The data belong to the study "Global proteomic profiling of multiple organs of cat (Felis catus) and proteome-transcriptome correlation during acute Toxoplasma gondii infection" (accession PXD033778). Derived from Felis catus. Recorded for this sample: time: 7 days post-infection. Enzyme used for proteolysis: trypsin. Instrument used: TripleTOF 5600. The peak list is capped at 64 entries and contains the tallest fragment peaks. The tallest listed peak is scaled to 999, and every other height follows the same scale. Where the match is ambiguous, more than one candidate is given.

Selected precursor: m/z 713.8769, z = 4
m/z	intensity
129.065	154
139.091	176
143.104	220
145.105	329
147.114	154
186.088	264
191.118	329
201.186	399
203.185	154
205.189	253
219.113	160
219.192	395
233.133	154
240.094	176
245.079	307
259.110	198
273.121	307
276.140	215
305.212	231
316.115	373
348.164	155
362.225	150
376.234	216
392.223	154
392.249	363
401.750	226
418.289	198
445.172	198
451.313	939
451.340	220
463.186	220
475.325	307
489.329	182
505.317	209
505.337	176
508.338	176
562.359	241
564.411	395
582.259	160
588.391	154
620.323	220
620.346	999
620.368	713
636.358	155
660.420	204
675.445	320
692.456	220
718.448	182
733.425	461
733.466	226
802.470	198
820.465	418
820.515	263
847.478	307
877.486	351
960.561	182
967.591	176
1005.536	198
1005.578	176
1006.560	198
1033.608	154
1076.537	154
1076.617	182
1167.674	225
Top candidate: [+304.2054]-SLDLSGQAFDEAFAEFQQLK[+304.2054]
ID confidence: almost certain
Modified residues: an iTRAQ 8-plex tag on the N-terminus and an iTRAQ 8-plex tag on K20
Chemical formula: C115[13C]14H198N30[15N]2O40
Mass error: -2.4 ppm
Bonds covered: 13 of 19
From protein: Myomesin 2 (MYOM2, A0ABI7VVK2)
Residues: 1356-1375
Measured neutral mass: 2851.478 Da
Assigned peaks:
129.065	154	?
139.091	176	?
143.104	220	?
145.105	329	?
147.114	154	?
186.088	264	?
191.118	329	?
201.186	399	?
203.185	154	?
205.189	253	?
219.113	160	?
219.192	395	?
233.133	154	?
240.094	176	?
245.079	307	?
259.110	198	?
273.121	307	?
276.140	215	?
305.212	231	cleaved tag
316.115	373	?
348.164	155	?
362.225	150	?
376.234	216	?
392.223	154	?
392.249	363	b1
401.750	226	?
418.289	198	?
445.172	198	?
451.313	939	y1
451.340	220	?
463.186	220	?
475.325	307	?
489.329	182	?
505.317	209	?
505.337	176	b2
508.338	176	?
562.359	241	?
564.411	395	y2
582.259	160	?
588.391	154	?
620.323	220	?
620.346	999	b3
620.368	713	?
636.358	155	?
660.420	204	?
675.445	320	y3-NH3
692.456	220	y3
718.448	182	?
733.425	461	b4
733.466	226	?
802.470	198	b5-H2O
820.465	418	b5
820.515	263	y4
847.478	307	?
877.486	351	b6
960.561	182	?
967.591	176	y5
1005.536	198	b7
1005.578	176	?
1006.560	198	?
1033.608	154	?
1076.537	154	?
1076.617	182	?
1167.674	225	y7